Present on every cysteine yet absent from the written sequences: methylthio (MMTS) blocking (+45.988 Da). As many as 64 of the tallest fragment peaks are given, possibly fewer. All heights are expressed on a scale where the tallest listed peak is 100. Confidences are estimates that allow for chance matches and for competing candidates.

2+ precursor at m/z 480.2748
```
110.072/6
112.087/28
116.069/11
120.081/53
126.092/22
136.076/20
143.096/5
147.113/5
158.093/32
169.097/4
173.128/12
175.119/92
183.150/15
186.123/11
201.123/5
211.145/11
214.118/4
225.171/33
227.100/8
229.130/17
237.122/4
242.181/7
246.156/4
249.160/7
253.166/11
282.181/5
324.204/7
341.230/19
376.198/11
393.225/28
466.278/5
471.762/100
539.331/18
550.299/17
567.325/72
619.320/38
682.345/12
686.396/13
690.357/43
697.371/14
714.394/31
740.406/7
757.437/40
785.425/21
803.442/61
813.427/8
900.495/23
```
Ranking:
1. RLAPEFAR (very high)
PTMs: none | Chemical formula: C43H70N14O11 | Calculated mass: 958.5348 Da | Precursor error: +0.2 ppm | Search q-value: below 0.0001 | Protein match: protein disulfide-isomerase (PDIA2, A0A1D5PKM6) | Position in protein: 89-96 | Species: Gallus gallus | Measured neutral mass: 958.535 Da
Interpreted peaks: 112.09 immonium R-NH3; 120.08 immonium F; 158.09 y1-NH3; 169.10 AP internal; 175.12 y1; 229.13 y2-NH3; 246.16 y2; 253.17 b2-NH3; 282.18 LAP internal; 324.20 b3-NH3; 341.23 b3; 376.20 y3-NH3; 393.23 y3; 471.76 prec-NH3(2+); 539.33 a5; 550.30 b5-NH3; 567.33 b5; 619.32 y5; 686.40 a6; 690.36 y6; 697.37 b6-NH3; 714.39 b6; 757.44 a7; 785.43 b7; 803.44 y7

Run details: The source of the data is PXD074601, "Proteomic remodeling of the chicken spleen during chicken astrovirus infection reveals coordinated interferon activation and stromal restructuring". organism=Gallus gallus. Recorded for this sample: strain: specific-pathogen-free White Leghorn; material: spleen; time: 4 days post-infection. The proteins underwent trypsin digestion. Instrument used: Q Exactive.